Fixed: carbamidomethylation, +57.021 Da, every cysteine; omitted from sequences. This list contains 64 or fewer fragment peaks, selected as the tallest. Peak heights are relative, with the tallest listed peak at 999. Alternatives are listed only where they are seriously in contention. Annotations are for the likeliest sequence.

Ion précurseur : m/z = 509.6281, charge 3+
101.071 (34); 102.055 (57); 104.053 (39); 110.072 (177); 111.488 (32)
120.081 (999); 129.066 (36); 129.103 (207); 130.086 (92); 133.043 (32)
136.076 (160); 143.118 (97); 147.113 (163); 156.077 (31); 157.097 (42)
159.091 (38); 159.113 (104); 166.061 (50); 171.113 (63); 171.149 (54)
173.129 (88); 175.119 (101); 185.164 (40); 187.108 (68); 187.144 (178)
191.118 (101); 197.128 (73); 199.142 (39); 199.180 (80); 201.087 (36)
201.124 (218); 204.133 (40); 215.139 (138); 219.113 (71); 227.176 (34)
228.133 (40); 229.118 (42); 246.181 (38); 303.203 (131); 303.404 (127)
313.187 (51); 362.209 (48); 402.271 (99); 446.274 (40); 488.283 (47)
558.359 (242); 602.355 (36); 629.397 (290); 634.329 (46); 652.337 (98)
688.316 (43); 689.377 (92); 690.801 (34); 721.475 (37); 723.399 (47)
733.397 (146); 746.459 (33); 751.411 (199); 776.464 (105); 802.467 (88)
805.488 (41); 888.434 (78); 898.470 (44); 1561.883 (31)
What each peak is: 147.113 = y1 +K; 246.181 = y2 +V; 303.203 = y3 +G; 402.271 = y4 +V; 558.359 = y6 +GV; 629.397 = y7 +A; 776.464 = y8 +F; 171.113 = b2 +IG; 652.337 = b7; 751.411 = b8 +V; 898.470 = b9 +F; 129.103 = y1-18; 130.086 = y1-17; 634.329 = b7-18; 733.397 = b8-18; 143.118 = a2; 101.071 = internal-AG-28; 129.066 = internal-AG; 157.097 = internal-GV; 159.113 = internal-SV-28; 171.149 = internal-VV-28; 187.108 = internal-SV; 191.118 = internal-FA-28; 199.142 = internal-VV; 219.113 = internal-FA; 228.133 = internal-AGV; 313.187 = internal-GVVG; 110.072 = immonium H; 120.081 = immonium F
Match: IGLHSGSVFAGVVGVK - 99%
Molecular formula: C70H115N19O19
Intensity explained: 62%
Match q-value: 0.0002
Protein match: Guanylate cyclase soluble subunit alpha-1 (GUCY1A1, Q02108)
Position in protein: 575-590
Observed mass: 1525.862 Da

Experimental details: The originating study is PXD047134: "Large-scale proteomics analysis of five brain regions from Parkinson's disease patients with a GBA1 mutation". Derived from Homo sapiens. Sample conditions: material: brain tissue; clinical group: idiopathic Parkinson's disease. The peptides result from digestion with trypsin. Instrument: Q Exactive HF (fragmentation by HCD).